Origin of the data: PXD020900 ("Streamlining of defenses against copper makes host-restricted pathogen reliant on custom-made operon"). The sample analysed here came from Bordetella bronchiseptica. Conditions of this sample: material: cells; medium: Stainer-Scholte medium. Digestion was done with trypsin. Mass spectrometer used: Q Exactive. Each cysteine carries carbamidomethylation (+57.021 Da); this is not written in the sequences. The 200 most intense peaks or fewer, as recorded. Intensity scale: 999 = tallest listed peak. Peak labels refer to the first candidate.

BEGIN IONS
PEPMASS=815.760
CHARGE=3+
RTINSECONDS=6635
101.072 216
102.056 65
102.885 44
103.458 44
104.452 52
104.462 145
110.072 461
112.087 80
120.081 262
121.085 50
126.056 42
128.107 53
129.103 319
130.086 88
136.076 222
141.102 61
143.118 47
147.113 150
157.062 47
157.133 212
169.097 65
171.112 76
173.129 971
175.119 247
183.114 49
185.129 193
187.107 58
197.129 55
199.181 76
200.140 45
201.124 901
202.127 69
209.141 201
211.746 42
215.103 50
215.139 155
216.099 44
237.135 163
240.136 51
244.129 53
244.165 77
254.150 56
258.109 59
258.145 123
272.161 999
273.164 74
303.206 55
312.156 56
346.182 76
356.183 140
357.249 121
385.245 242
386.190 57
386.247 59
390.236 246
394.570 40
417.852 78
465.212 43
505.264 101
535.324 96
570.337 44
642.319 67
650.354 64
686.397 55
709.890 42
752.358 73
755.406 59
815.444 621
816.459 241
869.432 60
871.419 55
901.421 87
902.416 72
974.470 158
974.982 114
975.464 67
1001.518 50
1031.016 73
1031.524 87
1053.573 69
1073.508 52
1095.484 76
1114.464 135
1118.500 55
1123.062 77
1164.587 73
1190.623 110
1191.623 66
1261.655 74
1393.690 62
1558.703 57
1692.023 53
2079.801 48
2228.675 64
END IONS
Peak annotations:
- Q immonium, 101.072
- H immonium, 110.072
- y1-H2O+, 129.103
- y1-NH3+, 130.086
- Y immonium, 136.076
- int VA-CO, 143.118
- y1+, 147.113
- int AI-CO, 157.133
- int VA, 171.112
- a2+, 173.129
- b2-H2O+, 183.114
- int AI, 185.129
- y4-NH3++, 187.107
- b2+, 201.124
- b2+ 13C, 202.127
- int SQ, 216.099
- y5-H2O++, 244.129
- a3+, 244.165
- b3-H2O+, 254.150
- b3+, 272.161
- b3+ 13C, 273.164
- y3+, 303.206
- a4+, 357.249
- b4+, 385.245
- b4+ 13C, 386.247
- y4+, 390.236
- y5+, 505.264
- y6+, 642.319
- y7+, 755.406
- y8+, 869.432
- y19++, 974.470
- y20++, 1031.016
- y20++ 13C, 1031.524
- y10+, 1053.573
- y22++, 1123.062
- y11+, 1190.623
- y11+ 13C, 1191.623
- y12+, 1261.655
Best match: TVAIIGYGSQGHAHALNLHDSGVK
Certainty: 0.99
Molecular formula: C107H169N33O33; Matched intensity: 58%; Cleavages seen: 14 of 23; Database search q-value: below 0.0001; Protein match: Ketol-acid reductoisomerase (NADP(+)) (ilvC, Q7WCP6); Location: 18-41; Precursor neutral mass: 2444.258 Da; Residues whose order the peaks leave open: T1-V2, G6-H12, A15-L16, G22-V23